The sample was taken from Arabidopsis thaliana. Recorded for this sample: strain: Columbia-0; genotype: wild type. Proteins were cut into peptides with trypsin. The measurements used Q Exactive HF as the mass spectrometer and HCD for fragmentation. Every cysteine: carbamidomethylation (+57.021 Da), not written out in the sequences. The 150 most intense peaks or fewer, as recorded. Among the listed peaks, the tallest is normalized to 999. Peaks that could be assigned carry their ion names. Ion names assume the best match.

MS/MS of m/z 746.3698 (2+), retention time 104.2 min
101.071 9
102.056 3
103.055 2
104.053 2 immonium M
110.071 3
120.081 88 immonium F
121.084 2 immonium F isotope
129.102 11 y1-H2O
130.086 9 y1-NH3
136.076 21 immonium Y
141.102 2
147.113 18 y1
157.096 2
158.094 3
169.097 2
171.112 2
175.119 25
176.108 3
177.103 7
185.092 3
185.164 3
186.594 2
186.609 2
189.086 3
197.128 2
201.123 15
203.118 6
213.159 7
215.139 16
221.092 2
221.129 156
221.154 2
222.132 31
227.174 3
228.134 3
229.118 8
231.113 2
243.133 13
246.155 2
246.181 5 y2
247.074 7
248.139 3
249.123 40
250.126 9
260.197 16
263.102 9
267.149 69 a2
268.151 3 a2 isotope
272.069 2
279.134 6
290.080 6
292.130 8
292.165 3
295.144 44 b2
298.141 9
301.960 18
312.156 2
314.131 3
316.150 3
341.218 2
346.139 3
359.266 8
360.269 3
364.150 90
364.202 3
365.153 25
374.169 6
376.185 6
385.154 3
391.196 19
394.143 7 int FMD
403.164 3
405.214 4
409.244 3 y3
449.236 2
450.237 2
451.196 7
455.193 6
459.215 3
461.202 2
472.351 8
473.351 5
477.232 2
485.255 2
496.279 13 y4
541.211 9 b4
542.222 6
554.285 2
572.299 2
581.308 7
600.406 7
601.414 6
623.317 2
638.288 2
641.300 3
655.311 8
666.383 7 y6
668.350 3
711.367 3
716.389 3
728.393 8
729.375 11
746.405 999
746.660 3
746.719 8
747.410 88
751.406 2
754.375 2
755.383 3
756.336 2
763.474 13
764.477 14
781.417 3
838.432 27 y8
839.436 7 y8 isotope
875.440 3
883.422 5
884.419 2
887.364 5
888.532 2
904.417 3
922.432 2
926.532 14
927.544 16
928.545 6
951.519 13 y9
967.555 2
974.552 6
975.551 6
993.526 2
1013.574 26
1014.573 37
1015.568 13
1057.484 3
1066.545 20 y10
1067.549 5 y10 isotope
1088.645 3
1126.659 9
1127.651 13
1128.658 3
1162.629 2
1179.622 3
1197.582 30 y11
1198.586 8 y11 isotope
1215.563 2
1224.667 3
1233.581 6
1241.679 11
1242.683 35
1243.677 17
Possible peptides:
- FFMDLGDAVSYVK (confidence 90%)
PTMs: none; Chemical formula: C70H102N14O20S; Monoisotopic mass: 1490.7116 Da; Cleavages seen: 9 of 12; Stretches of unproven order: G6-D7, A8-V9
Probable co-eluting peptide: TFDLSYYQLVLK, 2+, precursor 745.40. Ions: b2 249.12, y2 260.20, y3 359.27, b3 364.15, y4 472.35, b4 477.23, y5 600.41, y6 763.47, y7 926.53, y8 1013.57, y9 1126.66, y10 1241.68